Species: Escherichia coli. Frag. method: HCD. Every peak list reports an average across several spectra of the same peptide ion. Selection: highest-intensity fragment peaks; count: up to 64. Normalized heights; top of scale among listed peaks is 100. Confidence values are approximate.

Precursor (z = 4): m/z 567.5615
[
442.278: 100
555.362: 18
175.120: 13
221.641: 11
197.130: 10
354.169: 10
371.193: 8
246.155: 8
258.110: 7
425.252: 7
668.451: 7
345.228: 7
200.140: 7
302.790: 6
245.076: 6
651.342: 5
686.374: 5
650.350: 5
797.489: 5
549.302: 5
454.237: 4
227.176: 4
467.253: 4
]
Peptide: QELLTTLQNLSNDELLPVAR
Confidence: 99%
Modifications: none
Calculated monoisotopic mass: 2266.2169 Da
Intensity explained: 88%
Bond coverage: 10 of 19
Source protein: Phosphoenolpyruvate carboxylase (ppc, P00864)
Location: 54-73
Species: Escherichia coli
Order taken from the database: Q1-E2, L4-T6, L7-D13
Peaks accounted for:
ion	m/z
y4	442.28
y5	555.36
y1	175.12
y4 2+	221.64
int PV	197.13
b3-NH3	354.17
b3	371.19
y2	246.16
b2	258.11
y4-NH3	425.25
y6	668.45
y3	345.23
int DE	245.08
b6	686.37
y7	797.49
int LL	227.18
b4-NH3	467.25